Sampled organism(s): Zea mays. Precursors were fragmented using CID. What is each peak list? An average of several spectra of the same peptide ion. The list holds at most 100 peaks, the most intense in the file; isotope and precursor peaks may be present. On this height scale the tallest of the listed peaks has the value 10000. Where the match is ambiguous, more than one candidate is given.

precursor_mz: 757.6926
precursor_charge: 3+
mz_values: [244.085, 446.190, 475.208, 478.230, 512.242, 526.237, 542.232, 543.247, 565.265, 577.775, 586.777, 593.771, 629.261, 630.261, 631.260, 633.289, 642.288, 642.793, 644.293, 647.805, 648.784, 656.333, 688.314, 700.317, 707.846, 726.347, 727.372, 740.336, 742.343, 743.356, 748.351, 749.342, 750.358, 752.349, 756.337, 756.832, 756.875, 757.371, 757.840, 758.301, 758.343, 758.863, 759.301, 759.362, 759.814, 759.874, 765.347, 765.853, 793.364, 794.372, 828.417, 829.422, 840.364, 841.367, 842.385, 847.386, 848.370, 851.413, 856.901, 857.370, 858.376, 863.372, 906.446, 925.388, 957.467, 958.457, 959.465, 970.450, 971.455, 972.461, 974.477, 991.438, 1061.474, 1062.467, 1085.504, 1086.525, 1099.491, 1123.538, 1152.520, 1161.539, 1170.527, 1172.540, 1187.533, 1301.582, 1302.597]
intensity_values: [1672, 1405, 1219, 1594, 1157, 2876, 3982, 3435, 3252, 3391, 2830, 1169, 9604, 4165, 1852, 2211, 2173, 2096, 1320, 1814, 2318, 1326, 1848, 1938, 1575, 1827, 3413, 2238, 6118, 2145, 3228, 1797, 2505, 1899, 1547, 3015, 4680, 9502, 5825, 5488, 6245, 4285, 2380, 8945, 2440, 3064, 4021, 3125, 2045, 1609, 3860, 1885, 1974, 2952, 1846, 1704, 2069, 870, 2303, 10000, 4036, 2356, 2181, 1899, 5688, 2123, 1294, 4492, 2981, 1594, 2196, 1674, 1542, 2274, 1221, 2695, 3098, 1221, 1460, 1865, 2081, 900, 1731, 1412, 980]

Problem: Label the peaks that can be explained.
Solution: 542.23: y4; 629.26: y5 +S; 742.34: y6 +L; 857.37: y7 +D; 970.45: y8 +L; 1099.49: y9 +E; 593.77: y10^2 +S; 656.33: b6; 727.37: b7 +A; 828.42: b8 +T; 957.47: b9 +E; 1085.50: b10 +Q; 1172.54: b11 +S; 586.78: b11^2; 1301.58: b12 +E; 707.85: b13^2 +L; 765.35: b14^2 +D; 478.23: y4-CH4SO; 565.27: y5-CH4SO; 793.36: y7-CH4SO; 906.45: y8-CH4SO; 648.78: y11-H2O^2; 577.78: b11-H2O^2; 642.29: b12-H2O^2; 856.90: b16-NH3^2; 630.26: y5 iso1; 631.26: y5 iso2; 642.79: b12-H2O^2 iso1; 743.36: y6 iso1; 765.85: b14^2 iso1; 794.37: y7-CH4SO iso1; 829.42: b8 iso1; 858.38: y7 iso1; 958.46: b9 iso1; 959.47: b9 iso2; 971.46: y8 iso1; 972.46: y8 iso2; 1302.60: b12 iso1

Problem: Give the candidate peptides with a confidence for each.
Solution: {"KPGLEMATEQSELDLSYGM(+15.99)R": "99%"}

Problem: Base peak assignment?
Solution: Identity of m/z 857.370: y7 - the last 7 residues (DLSYGMR), charge 1+.

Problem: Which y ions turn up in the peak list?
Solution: y4, y5, y6, y7, y8, y9 and y10.

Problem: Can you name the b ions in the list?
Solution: b6, b7, b8, b9, b10, b11, b12, b13 and b14.